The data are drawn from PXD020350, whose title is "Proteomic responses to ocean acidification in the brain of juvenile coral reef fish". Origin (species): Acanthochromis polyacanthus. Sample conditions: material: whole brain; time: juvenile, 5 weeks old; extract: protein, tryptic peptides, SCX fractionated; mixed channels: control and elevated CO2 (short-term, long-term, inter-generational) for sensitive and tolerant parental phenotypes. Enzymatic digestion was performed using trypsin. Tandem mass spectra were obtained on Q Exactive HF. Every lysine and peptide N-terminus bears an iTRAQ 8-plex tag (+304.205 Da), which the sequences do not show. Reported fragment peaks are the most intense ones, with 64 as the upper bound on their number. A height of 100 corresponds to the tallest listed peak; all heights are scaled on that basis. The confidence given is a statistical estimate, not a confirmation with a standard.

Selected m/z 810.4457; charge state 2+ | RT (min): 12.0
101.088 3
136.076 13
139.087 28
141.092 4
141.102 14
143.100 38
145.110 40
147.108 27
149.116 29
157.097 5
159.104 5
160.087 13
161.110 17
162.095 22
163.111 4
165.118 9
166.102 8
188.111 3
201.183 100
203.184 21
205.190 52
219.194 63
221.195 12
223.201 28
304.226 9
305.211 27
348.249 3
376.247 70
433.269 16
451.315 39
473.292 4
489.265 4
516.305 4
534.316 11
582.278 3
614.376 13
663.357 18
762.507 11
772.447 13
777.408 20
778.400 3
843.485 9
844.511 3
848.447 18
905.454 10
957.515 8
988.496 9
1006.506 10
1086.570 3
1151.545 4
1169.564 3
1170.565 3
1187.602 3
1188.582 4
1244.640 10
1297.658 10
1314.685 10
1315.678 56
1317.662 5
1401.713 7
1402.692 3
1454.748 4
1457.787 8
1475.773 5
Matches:
- AGTENAGTYK (prob. 0.99)
Chemical formula: C56[13C]14H114N18[15N]2O23; Monoisotopic mass: 1618.8776 Da; Error: -0.5 ppm; Share of listed intensity explained: 33%; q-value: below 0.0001; Measured neutral mass: 1618.877 Da; Order not shown by the fragments: none
Annotation:
ion	m/z
immonium Y	136.076
tag ion	305.211
a1	348.249
b1	376.247
b2	433.269
y1	451.315
b3-H2O	516.305
b3	534.316
y2	614.376
b4	663.357
y4	772.447
b5	777.408
y5	843.485
b6	848.447
b7	905.454
y6	957.515
b8-H2O	988.496
b8	1006.506
y7	1086.570
b9-H2O	1151.545
b9	1169.564
b9 M+1	1170.565
y8	1187.602
y9	1244.640